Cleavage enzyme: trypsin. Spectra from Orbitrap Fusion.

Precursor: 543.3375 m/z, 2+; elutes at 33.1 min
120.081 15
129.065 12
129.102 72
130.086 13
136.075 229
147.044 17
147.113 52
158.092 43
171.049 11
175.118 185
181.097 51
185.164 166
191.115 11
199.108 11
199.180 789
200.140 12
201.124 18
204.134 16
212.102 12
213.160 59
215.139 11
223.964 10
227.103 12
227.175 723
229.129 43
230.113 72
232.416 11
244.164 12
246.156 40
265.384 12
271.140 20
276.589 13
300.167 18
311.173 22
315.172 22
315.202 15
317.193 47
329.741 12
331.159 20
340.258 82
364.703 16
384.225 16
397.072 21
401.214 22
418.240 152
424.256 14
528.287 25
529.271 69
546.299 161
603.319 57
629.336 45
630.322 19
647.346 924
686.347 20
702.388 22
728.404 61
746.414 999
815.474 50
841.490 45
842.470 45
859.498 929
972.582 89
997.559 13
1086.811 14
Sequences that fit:
#1 LLIVTQTAAR (99%)
Modifications: none | Molecular formula: C48H88N14O14 | Error: +0.0 ppm | Explained intensity: 87% | Residues whose order the peaks leave open: none
Interpreted peaks: 175.118 -> y1 | 246.156 -> y2 | 317.193 -> y3 | 418.240 -> y4 | 546.299 -> y5 | 647.346 -> y6 | 746.414 -> y7 | 859.498 -> y8 | 972.582 -> y9 | 227.175 -> b2 | 340.258 -> b3 | 158.092 -> y1-NH3 | 229.129 -> y2-NH3 | 300.167 -> y3-NH3 | 401.214 -> y4-NH3 | 528.287 -> y5-H2O | 529.271 -> y5-NH3 | 629.336 -> y6-H2O | 630.322 -> y6-NH3 | 315.172 -> y6-H2O(2+) | 728.404 -> y7-H2O | 364.703 -> y7-H2O(2+) | 841.490 -> y8-H2O | 842.470 -> y8-NH3 | 199.180 -> a2 | 185.164 -> int. IV-CO | 201.124 -> int. VT | 212.102 -> int. TQ-H2O | 213.160 -> int. IV | 230.113 -> int. TQ | 331.159 -> int. TQT